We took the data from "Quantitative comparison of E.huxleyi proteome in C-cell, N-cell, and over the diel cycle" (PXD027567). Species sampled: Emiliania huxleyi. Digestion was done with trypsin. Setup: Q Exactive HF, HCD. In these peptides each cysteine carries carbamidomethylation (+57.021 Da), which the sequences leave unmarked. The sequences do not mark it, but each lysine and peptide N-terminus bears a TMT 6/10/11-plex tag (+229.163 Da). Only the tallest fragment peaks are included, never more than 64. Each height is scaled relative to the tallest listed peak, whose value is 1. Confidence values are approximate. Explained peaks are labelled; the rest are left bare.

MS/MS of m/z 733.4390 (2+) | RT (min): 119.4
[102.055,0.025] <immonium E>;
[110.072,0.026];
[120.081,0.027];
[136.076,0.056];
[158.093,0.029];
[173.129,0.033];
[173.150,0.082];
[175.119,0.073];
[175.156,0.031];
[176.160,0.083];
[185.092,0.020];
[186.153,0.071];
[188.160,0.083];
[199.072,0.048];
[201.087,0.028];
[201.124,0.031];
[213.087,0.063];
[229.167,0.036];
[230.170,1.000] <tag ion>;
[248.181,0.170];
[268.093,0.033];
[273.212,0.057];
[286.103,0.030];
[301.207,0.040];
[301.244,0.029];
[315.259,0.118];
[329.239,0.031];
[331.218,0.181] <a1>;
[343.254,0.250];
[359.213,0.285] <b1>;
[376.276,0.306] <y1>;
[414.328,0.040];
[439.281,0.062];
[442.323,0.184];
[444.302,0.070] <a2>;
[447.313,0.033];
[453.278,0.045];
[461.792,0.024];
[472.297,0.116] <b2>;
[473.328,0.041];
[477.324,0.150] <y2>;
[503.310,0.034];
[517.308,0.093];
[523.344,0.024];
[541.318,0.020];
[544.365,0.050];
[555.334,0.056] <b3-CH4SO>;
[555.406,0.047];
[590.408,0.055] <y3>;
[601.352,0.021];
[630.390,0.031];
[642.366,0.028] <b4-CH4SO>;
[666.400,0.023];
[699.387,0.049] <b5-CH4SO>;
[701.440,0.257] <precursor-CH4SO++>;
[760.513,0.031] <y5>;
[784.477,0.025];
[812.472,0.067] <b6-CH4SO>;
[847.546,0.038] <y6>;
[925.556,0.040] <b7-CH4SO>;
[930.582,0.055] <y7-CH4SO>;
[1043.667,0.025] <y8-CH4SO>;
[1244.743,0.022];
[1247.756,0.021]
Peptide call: ELM[+15.9949]SGLITK
Reliability: very strong
Lower-ranked matches: none in contention
Modifications: oxidation on M3 | Chemical formula: C59[13C]8H118N12[15N]2O19S | Calculated monoisotopic mass: 1464.8627 Da | Error: +0.5 ppm | Matched intensity: 54% | Bond coverage: 7 of 8 | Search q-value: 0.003 | Source protein: Acetyl-CoA carboxylase (EHUX00137_LOCUS42096, A0A7S3X210) | Location: 1391-1399 | Precursor neutral mass: 1464.863 Da | Order not fixed by the main ion series: G5-L6